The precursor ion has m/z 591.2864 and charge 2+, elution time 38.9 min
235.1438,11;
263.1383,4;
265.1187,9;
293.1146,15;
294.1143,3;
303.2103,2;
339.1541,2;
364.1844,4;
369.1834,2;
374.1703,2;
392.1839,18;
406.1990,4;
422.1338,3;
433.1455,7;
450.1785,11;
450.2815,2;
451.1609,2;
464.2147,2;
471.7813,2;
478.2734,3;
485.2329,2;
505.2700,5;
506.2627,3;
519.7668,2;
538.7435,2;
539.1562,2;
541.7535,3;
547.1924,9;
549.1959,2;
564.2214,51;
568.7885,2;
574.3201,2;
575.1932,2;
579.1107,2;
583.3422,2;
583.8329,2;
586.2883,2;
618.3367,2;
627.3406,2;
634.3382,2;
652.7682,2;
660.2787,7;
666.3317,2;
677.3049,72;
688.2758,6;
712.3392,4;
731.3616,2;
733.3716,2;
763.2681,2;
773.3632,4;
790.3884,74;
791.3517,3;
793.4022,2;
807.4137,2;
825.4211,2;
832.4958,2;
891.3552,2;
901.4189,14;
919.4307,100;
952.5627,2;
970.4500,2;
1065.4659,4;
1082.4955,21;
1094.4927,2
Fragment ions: 235.14 a2, 263.14 b2, 265.12 int YE-CO, 293.11 int YE, 339.15 y5^2, 364.18 a3, 374.17 b3-H2O, 392.18 b3, 406.20 int YEL, 433.15 y3-NH3, 450.18 y3, 505.27 b4, 541.75 y8^2, 547.19 y4-NH3, 564.22 y4, 660.28 y5-NH3, 677.30 y5, 773.36 y6-NH3, 790.39 y6, 901.42 y7-H2O, 919.43 y7, 1065.47 y8-NH3, 1082.50 y8
Interpretation: VYELLNC(cam)DR
Assignment confidence: very high, 99%
Competing matches: n/a
PTMs: carbamidomethylation on C7
Molecular formula: C50H80N14O17S
Monoisotopic mass: 1180.5547 Da
Precursor mass error: +3.0 ppm
Intensity explained: 83%
Bond coverage: 6 of 8
Precursor neutral mass: 1180.558 Da
Stretches of unproven order: C7-R9

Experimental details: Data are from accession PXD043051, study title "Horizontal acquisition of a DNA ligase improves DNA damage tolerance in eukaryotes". Origin (species): Adineta vaga. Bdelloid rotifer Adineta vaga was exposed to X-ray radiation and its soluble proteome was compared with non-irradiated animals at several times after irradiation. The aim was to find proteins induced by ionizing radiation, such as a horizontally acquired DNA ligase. Sample details: material: whole animal soluble protein extract. Cleavage enzyme: trypsin. Mass spectrometer: timsTOF Pro.